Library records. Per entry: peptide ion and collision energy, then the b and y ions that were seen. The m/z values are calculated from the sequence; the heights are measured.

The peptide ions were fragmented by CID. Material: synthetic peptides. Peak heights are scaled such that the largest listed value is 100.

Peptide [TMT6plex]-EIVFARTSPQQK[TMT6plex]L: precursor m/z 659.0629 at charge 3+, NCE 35
359.213	35	b(1)
421.768	15	y(5)^2
465.285	4	y(6)^2
472.297	29	b(2)
473.290	31	b(6)^2
489.360	25	y(2)
515.808	8	y(7)^2
523.813	6	b(7)^2
567.329	10	b(8)^2
571.365	33	b(3)
593.859	10	y(8)^2
615.856	56	b(9)^2
617.418	25	y(3)
629.377	15	y(9)^2
679.885	6	b(10)^2
702.912	17	y(10)^2
718.434	25	b(4)
743.914	12	b(11)^2
745.477	12	y(4)
752.446	31	y(11)^2
789.471	19	b(5)
808.988	100	y(12)^2
842.530	56	y(5)
922.543	2	b(12)^2
929.562	23	y(6)
945.572	4	b(6)
1030.609	17	y(7)
1133.652	4	b(8)

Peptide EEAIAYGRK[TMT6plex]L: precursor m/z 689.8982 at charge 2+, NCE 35
259.092	3	b(2)
330.130	6	b(3)
433.276	3	y(5)^2
443.214	3	b(4)
468.795	5	y(6)^2
489.360	14	y(2)
514.251	2	b(5)
525.337	5	y(7)^2
560.856	80	y(8)^2
624.351	100	b(9)^2
625.377	50	y(9)^2
645.461	76	y(3)
677.314	3	b(6)
702.482	6	y(4)
865.546	8	y(5)
890.437	4	b(8)
936.583	15	y(6)
1049.667	2	y(7)
1120.704	2	y(8)

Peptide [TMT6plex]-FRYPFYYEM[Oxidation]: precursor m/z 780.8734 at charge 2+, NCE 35
295.096	1	y(2)
377.239	2	b(1)
458.159	3	y(3)
470.766	2	b(5)^2
533.340	6	b(2)
552.297	11	b(6)^2
621.222	2	y(4)
633.829	14	b(7)^2
696.403	6	b(3)
698.350	100	b(8)^2
865.344	4	y(6)
940.524	6	b(5)
1028.407	4	y(7)
1103.588	14	b(6)
1184.508	2	y(8)
1266.651	9	b(7)
1395.693	6	b(8)

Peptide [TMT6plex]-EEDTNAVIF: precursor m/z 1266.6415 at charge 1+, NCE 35
488.255	3	b(2)
603.282	19	b(3)
704.330	4	b(4)
818.373	15	b(5)
889.410	47	b(6)
988.478	100	b(7)
1101.562	96	b(8)

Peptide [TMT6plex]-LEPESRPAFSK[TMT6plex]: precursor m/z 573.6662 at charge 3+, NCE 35
343.254	9	b(1)
376.276	4	y(1)
389.737	6	y(5)^2
463.308	12	y(2)
467.787	1	y(6)^2
471.266	33	b(6)^2
472.297	44	b(2)
511.303	100	y(7)^2
555.311	1	b(8)^2
610.376	11	y(3)
624.351	67	y(9)^2
628.845	1	b(9)^2
672.361	2	b(10)^2
681.413	14	y(4)
688.872	12	y(10)^2
698.392	66	b(4)
778.466	42	y(5)
785.424	4	b(5)

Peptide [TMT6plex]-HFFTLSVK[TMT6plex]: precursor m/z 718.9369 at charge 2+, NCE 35
338.234	1	y(4)^2
367.229	71	b(1)
376.276	59	y(1)
438.252	1	b(5)^2
462.292	1	y(6)^2
475.344	30	y(2)
481.768	12	b(6)^2
514.298	56	b(2)
562.376	61	y(3)
661.366	71	b(3)
675.460	45	y(4)
762.414	27	b(4)
776.508	70	y(5)
875.498	31	b(5)
923.576	97	y(6)
962.530	18	b(6)
1061.598	7	b(7)
1070.645	100	y(7)

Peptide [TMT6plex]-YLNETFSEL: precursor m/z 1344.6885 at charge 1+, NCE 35
393.234	6	b(1)
506.318	14	b(2)
620.361	19	b(3)
749.403	48	b(4)
850.451	49	b(5)
952.462	3	y(8)
997.519	54	b(6)
1084.551	48	b(7)
1213.594	100	b(8)

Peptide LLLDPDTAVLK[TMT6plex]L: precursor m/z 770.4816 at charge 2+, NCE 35
227.175	4	b(2)
340.259	2	b(3)
455.286	16	b(4)
489.360	15	y(2)
543.342	16	y(8)^2
552.339	1	b(5)
600.855	4	y(9)^2
602.444	20	y(3)
657.398	25	y(10)^2
667.366	6	b(6)
701.512	12	y(4)
704.934	100	b(11)^2
713.940	12	y(11)^2
839.451	6	b(8)
873.597	5	y(6)
938.519	9	b(9)
988.624	2	y(7)
1051.603	7	b(10)
1085.677	39	y(8)
1200.704	9	y(9)
1313.788	2	y(10)

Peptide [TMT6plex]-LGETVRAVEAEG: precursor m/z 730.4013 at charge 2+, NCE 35
343.254	10	b(1)
400.276	4	b(2)
443.271	11	b(6)^2
478.790	6	b(7)^2
528.324	10	b(8)^2
529.318	17	b(3)
530.767	4	y(10)^2
575.267	1	y(6)
592.845	73	b(9)^2
628.364	29	b(10)^2
630.366	9	b(4)
692.885	100	b(11)^2
830.437	5	y(8)
885.536	2	b(6)
931.484	14	y(9)
1055.641	3	b(8)
1060.527	2	y(10)
1117.548	24	y(11)
1184.684	2	b(9)
1255.721	2	b(10)

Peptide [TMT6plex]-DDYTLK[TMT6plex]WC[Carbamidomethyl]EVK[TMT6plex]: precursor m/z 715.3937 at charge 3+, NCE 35
345.197	10	b(1)
376.276	19	y(1)
460.224	51	b(2)
475.344	20	y(2)
597.842	53	b(6)^2
604.387	14	y(3)
623.287	5	b(3)
654.381	16	y(6)^2
690.882	26	b(7)^2
710.923	1	y(7)^2
724.335	4	b(4)
761.447	8	y(8)^2
764.417	21	y(4)
770.897	15	b(8)^2
835.418	44	b(9)^2
837.419	6	b(5)
842.978	100	y(9)^2
884.953	11	b(10)^2
900.492	17	y(10)^2
950.497	22	y(5)
1194.677	2	b(6)

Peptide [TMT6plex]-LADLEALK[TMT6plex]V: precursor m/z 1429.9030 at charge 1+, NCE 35
475.344	6	y(2)
529.318	17	b(3)
588.428	6	y(3)
642.402	5	b(4)
659.465	14	y(4)
771.445	24	b(5)
788.508	5	y(5)
842.482	29	b(6)
901.592	32	y(6)
955.566	30	b(7)
1016.619	7	y(7)
1087.656	9	y(8)
1312.824	100	b(8)